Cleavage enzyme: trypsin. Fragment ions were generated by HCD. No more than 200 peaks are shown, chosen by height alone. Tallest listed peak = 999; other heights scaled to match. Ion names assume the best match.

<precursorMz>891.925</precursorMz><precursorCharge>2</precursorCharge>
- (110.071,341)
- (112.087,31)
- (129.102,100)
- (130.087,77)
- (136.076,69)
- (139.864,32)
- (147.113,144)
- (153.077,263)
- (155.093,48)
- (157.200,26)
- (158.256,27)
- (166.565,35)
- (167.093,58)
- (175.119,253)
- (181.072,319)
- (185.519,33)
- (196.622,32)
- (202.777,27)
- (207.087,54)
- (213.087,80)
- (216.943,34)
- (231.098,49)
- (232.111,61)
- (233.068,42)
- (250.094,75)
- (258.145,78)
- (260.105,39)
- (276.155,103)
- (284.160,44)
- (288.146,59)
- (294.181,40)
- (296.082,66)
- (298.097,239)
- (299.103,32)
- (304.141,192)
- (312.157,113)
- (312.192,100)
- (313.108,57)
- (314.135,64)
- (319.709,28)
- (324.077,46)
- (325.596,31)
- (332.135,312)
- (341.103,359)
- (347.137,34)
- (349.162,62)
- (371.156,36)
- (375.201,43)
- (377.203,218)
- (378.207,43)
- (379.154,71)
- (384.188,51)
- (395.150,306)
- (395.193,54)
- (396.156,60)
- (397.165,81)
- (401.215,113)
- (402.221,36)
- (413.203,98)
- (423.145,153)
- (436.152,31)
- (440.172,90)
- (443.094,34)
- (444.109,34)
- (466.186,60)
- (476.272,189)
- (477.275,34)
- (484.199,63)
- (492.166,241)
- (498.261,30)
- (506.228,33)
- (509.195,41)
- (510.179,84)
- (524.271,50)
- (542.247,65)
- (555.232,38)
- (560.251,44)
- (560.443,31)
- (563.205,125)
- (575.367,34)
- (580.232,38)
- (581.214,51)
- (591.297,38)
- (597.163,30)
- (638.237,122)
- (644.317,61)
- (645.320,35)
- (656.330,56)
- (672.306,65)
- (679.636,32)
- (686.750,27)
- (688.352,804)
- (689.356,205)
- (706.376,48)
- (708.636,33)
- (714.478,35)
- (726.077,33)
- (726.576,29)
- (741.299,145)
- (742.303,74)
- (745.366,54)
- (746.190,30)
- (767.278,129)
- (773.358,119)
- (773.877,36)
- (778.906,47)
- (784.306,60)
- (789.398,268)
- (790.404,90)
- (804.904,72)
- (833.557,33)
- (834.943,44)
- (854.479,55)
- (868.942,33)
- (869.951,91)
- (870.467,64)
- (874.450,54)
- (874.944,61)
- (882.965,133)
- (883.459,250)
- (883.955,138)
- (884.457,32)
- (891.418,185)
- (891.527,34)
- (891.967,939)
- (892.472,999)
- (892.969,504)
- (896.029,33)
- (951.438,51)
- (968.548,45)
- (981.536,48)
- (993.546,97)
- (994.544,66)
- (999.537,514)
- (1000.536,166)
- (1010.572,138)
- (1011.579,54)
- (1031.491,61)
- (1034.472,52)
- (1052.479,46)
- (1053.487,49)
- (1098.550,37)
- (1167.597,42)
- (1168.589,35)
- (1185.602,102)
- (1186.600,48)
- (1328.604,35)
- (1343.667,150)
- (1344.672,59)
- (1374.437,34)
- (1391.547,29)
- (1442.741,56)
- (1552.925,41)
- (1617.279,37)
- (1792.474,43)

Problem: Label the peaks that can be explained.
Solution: 110.071 imm H, 129.102 y1-H2O, 130.087 y1-NH3, 147.113 y1, 153.077 a1, 181.072 b1, 213.087 internal-PD, 231.098 internal-TE, 232.111 internal-C(+57.02)V-CO, 258.145 y2-H2O, 260.105 internal-C(+57.02)V, 276.155 y2, 294.181 internal-PIT-H2O, 312.157 internal-PDV, 312.192 internal-PIT, 313.108 a2, 314.135 internal-TPD, 341.103 b2, 347.137 internal-C(+57.02)VS, 377.203 y3, 378.207 y3 isotope, 413.203 internal-TPDV, 440.172 b3, 476.272 y4, 477.275 y4 isotope, 509.195 b4-H2O, 524.271 internal-PITPD, 542.247 internal-PDVTE, 580.232 b5-H2O, 591.297 y5, 688.352 y6, 689.356 y6 isotope, 784.306 b7, 789.398 y7, 790.404 y7 isotope, 999.537 y9, 1000.536 y9 isotope, 1167.597 y11-H2O, 1185.602 y11, 1186.600 y11 isotope, 1343.667 y13, 1344.672 y13 isotope, 1442.741 y14

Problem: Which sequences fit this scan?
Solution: (+43.01)-HC(+57.02)VSAGEPITPDVTEK (0.99)

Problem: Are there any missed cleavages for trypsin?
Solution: No site was missed.

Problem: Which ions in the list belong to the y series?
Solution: y1, y2, y3, y4, y5, y6, y7, y9, y11, y13 and y14.

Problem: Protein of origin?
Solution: Acyl-coenzyme A synthetase ACSM3, mitochondrial (ACSM3, Q53FZ2), residues 348 to 363.